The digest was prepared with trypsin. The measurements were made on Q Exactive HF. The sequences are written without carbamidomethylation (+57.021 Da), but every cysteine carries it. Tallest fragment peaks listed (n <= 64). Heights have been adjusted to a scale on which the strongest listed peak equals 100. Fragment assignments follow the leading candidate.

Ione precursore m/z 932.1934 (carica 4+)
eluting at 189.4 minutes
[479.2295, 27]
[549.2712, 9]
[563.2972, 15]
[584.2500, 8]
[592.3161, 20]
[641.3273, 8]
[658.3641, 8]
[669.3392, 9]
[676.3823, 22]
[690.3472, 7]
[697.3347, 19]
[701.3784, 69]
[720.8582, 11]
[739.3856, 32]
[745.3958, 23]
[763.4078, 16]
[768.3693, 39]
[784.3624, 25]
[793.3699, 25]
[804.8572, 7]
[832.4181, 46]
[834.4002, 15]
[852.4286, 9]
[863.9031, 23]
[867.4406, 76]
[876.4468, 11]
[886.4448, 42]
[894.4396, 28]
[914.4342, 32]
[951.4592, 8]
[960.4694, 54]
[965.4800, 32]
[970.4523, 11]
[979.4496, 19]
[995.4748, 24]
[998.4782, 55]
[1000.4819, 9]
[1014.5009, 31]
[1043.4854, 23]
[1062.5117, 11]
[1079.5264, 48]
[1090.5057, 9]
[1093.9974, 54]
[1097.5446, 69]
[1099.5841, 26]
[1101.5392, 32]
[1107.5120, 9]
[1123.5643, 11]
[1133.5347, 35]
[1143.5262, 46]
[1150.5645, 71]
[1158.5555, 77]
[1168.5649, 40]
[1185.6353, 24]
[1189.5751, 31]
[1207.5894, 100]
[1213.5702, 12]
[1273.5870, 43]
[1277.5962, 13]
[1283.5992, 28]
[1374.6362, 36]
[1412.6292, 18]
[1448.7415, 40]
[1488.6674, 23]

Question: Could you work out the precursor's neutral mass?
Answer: 3724.744 Da, calculated as (m/z − 1.00728) × 4.

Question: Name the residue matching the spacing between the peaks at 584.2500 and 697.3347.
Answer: The difference is 113.0847, which corresponds to leucine or isoleucine (L/I), residue mass 113.0841.

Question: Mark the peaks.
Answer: 701.38 -> y6 | 832.42 -> y7 +M | 960.47 -> y8 +Q | 1097.54 -> y9 +H | 549.27 -> y9++ | 1168.56 -> y10 +A | 1283.60 -> y11 +D | 1412.63 -> y12 +E | 863.90 -> y16++ | 914.43 -> y17++ +T | 1043.49 -> y19++ +EE | 1094.00 -> y20++ +T | 1143.53 -> y21++ +V | 584.25 -> b5 | 697.33 -> b6 +I | 768.37 -> b7 +A | 867.44 -> b8 +V | 998.48 -> b9 +M | 1213.57 -> b12 +TGG | 720.86 -> b14++ +QV | 1000.48 -> b19++ | 1374.64 -> b27-H2O++ | 669.34 -> a6

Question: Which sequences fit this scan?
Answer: AM(+15.99)LHDIAVMTGGQVVTEETGGSLEDAHQMPQMLGR
ID confidence: 99%
Next best: none

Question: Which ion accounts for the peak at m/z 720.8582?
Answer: That's b14++ at m/z 720.8582, in other words the first 14 residues (AMLHDIAVMTGGQV), charge 2+.

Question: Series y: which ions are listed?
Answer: y6, y7, y8, y9, y10, y11, y12, y16, y17, y19, y20 and y21.

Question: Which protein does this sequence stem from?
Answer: Heat shock protein 60 (BN1205_004250, B9PPQ1, Toxoplasma gondii), residues 309 to 343.